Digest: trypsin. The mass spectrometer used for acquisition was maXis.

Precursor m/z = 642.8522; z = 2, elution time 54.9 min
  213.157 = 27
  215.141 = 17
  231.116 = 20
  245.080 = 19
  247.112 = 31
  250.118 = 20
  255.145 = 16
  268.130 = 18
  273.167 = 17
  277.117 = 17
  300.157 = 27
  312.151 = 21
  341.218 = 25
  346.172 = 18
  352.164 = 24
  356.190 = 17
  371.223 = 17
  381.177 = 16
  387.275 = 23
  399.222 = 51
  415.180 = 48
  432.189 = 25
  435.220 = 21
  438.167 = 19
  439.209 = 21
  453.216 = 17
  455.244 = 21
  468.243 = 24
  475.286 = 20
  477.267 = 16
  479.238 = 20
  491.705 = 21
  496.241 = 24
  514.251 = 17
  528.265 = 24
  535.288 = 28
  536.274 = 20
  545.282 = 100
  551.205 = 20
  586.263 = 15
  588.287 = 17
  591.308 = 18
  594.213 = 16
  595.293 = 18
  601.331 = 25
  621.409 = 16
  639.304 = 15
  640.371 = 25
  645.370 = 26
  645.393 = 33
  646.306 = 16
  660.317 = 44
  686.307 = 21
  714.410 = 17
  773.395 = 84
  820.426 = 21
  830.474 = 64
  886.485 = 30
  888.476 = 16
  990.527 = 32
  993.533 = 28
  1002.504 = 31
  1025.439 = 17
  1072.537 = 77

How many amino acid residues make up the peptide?
11 residues in total.

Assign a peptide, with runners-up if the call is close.
VLADIIDLPC[+57.0215]R - high

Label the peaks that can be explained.
545.282 (y4) | 660.317 (y5) | 773.395 (y6) | 886.485 (y7) | 1072.537 (y9) | 213.157 (b2) | 399.222 (b4) | 415.180 (y3-NH3) | 528.265 (y4-NH3) | 435.220 (y7-NH3^2)